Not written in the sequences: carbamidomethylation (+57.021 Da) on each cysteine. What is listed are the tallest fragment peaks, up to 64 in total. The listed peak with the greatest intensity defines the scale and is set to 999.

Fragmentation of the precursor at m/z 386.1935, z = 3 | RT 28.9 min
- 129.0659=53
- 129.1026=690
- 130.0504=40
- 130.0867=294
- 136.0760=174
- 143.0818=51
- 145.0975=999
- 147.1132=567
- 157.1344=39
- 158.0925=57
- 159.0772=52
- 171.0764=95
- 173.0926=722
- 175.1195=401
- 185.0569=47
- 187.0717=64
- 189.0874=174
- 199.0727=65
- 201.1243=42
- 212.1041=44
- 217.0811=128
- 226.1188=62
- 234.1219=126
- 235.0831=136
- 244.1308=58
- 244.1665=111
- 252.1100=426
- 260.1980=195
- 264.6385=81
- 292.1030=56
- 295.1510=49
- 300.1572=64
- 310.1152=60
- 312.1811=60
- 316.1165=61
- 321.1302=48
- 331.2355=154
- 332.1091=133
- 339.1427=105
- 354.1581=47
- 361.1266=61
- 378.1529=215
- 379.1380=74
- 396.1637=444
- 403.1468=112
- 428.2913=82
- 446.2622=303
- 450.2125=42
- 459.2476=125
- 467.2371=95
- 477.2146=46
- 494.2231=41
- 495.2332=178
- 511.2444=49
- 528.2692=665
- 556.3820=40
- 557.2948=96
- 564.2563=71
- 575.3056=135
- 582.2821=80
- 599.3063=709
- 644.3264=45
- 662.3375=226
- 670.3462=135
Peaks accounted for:
- 147.1132: y1 +K
- 260.1980: y2 +L
- 331.2355: y3 +A
- 446.2622: y4 +D
- 575.3056: y5 +E
- 662.3375: y6 +S
- 252.1100: b2 +NH
- 339.1427: b3 +S
- 396.1637: b4 +G
- 495.2332: b5 +V
- 129.1026: y1-H2O
- 130.0867: y1-NH3
- 557.2948: y5-H2O
- 644.3264: y6-H2O
- 235.0831: b2-NH3
- 321.1302: b3-H2O
- 378.1529: b4-H2O
- 379.1380: b4-NH3
- 564.2563: b6-H2O
- 467.2371: a5
- 226.1188: SGV-H2O internal
- 244.1308: SGV internal
- 300.1572: DAL internal
- 316.1165: EDA internal
- 332.1091: SED internal
- 403.1468: SEDA internal
Proposed peptide: NHSGVSEDALK (0.99)
PTMs: none
Formula: C47H77N15O19
Matched intensity: 46%
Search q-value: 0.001
Order taken from the database: N1-H2

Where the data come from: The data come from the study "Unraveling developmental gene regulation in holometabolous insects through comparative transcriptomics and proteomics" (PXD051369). Derived from Bombyx mori. The sample: material: whole animal; time: pupa, day 3 post-pupation; stage: pupa. Peptides were produced with trypsin as the protease. Peptides were fragmented with HCD and the spectra were recorded on Orbitrap Exploris 480.